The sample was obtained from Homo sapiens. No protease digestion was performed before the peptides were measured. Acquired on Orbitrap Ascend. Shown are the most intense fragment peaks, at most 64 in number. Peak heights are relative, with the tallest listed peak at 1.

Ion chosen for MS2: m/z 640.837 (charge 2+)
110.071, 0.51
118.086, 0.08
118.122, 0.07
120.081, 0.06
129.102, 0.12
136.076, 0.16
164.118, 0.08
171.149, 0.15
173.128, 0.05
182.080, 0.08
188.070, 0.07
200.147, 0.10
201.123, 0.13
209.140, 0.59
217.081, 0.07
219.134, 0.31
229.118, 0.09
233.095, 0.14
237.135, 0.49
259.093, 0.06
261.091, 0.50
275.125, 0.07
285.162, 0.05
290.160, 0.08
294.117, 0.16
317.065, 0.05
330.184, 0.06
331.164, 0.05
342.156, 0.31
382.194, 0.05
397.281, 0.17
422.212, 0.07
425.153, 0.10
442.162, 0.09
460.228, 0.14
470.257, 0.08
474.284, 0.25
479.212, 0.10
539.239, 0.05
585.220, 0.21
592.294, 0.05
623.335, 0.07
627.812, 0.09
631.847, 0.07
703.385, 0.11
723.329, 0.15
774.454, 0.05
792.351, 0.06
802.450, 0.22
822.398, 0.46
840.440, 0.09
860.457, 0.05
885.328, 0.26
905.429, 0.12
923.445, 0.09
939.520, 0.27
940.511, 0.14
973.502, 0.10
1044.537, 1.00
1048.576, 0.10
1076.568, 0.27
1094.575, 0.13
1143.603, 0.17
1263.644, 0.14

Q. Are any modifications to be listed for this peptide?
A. Nope.

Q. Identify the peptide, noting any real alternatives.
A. HVANGPLLHHW (0.99)

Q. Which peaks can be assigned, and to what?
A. y2 = 342.156 | y3 = 479.212 | y4 = 592.294 | y8 = 973.502 | y9 = 1044.537 | y10 = 1143.603 | b2 = 237.135 | b4 = 422.212 | b8 = 802.450 | b9 = 939.520 | b9^2 = 470.257 | b10 = 1076.568 | b3-H2O = 290.160 | a2 = 209.140 | a8 = 774.454 | a10 = 1048.576 | internal-HH = 275.125 | imm. H = 110.071

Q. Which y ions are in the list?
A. y2, y3, y4, y8, y9 and y10.

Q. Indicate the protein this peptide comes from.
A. Protein RRP5 homolog (PDCD11, Q14690), residues 672 to 682.